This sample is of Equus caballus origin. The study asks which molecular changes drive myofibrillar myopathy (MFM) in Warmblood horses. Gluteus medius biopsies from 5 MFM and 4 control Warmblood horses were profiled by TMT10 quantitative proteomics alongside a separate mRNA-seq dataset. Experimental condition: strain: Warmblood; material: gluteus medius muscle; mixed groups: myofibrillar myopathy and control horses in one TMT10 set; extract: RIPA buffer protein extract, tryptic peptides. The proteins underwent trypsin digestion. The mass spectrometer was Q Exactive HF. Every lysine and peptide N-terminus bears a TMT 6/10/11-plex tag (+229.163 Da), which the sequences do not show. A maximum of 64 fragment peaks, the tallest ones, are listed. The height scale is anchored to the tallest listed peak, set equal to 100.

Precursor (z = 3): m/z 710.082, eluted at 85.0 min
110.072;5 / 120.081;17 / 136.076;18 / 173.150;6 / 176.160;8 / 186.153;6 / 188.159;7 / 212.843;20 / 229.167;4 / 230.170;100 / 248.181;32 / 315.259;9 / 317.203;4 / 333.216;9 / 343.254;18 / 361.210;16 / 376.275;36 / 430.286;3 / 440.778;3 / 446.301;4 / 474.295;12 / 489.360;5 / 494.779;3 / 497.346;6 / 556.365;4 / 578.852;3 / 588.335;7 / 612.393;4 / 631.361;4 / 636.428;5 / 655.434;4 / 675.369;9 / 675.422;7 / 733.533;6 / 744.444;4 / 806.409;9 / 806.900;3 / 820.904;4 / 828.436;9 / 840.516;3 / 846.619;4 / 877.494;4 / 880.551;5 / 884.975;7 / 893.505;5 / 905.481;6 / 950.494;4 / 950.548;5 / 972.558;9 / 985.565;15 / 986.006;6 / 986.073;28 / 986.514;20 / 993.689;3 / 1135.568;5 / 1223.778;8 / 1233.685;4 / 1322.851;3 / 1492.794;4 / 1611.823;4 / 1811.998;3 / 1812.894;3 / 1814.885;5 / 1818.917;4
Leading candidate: LMNSMVTEFLKK
Probability correct: 0.99
PTMs: only the fixed ones
Share of listed intensity explained: 46%
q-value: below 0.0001
Source protein: RNA-binding protein 24 (CAP2, A0A5F5PW32)
Precursor neutral mass: 2127.224 Da
Order not fixed by the main ion series: T7-E8
Interpreted peaks: 120.081 (immonium F), 230.170 (intact tag), 315.259 (a1), 343.254 (b1), 376.275 (y1), 446.301 (a2), 474.295 (b2), 497.346 (y4²⁺), 588.335 (b3), 612.393 (y6²⁺), 675.369 (b4), 733.533 (y2), 806.409 (b5), 846.619 (y3), 877.494 (a6), 893.505 (y11²⁺), 905.481 (b6), 993.689 (y4), 1135.568 (b8), 1223.778 (y6), 1322.851 (y7)